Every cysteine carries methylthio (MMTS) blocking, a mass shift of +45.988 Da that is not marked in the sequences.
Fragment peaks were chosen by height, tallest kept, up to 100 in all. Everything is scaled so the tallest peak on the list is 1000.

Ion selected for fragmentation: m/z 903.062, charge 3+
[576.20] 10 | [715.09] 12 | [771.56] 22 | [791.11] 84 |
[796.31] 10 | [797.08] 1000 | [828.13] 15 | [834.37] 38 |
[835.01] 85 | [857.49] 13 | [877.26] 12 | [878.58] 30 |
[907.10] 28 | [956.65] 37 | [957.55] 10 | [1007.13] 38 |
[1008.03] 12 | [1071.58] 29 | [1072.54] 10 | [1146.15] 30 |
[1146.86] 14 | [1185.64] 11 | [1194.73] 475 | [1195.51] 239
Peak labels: 771.56 y14²⁺ | 878.58 y16²⁺ +TI | 907.10 y17²⁺ +G | 956.65 y18²⁺ +V | 1007.13 y19²⁺ +T | 1071.58 y20²⁺ +E | 1146.15 y21²⁺ +C | 1194.73 y22²⁺ +P | 797.08 y22³⁺ | 834.37 y23³⁺ +I | 791.11 y22-H2O³⁺ or y22-NH3³⁺
Proposed sequence: GCIPCETVGTILDMMGHPQDDAALK (90%)
Modifications: only the fixed ones
Chemical formula: C111H183N29O37S6
Calculated mass: 2706.1654 Da
Bonds covered: 9 of 24
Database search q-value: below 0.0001
Protein's organism: Bemisia tabaci
Order taken from the database: G1-C2, T10-I11, L12-K25

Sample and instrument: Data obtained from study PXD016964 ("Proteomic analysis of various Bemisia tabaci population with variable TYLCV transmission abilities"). The sample was sourced from Bemisia tabaci. Sample conditions: material: whole adult insects; medium: cotton seedlings. The digesting enzyme was trypsin. Acquisition was done on LTQ Orbitrap Velos. The fragment scans are low resolution (about ±0.5 m/z).